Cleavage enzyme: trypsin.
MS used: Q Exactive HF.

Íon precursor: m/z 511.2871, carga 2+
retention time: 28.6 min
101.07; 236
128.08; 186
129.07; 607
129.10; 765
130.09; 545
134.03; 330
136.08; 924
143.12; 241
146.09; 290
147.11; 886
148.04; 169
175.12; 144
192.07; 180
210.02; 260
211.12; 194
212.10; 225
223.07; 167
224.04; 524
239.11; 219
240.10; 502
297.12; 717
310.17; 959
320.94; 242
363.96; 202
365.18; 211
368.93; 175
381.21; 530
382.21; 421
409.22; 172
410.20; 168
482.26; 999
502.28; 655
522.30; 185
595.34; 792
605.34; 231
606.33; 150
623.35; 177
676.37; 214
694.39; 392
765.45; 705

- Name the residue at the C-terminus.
  K (lysine).

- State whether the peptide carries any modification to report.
  No, none.

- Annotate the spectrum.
  147.11 y1; 310.17 y2; 381.21 y3; 482.26 y4; 595.34 y5; 765.45 y7; 129.10 y1-H2O; 130.09 y1-NH3; 239.11 b2-H2O; 240.10 b2-NH3; 297.12 b3-NH3; 409.22 b4-H2O; 410.20 b4-NH3; 522.30 b5-H2O; 623.35 b6-H2O; 694.39 b7-H2O; 101.07 a1; 502.28 precursor-H2O²⁺; 136.08 immonium Y

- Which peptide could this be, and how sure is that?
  {"QQGLITAYK": 0.99}

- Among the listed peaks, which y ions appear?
  y1, y2, y3, y4, y5 and y7.

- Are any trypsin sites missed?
  Count: 0.

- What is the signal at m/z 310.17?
  Peak at m/z 310.17, assigned y2: the last 2 residues (YK), charge 1+.

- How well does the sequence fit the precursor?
  The theoretical value, m/z 511.2875, yields a relative error of -0.7 ppm.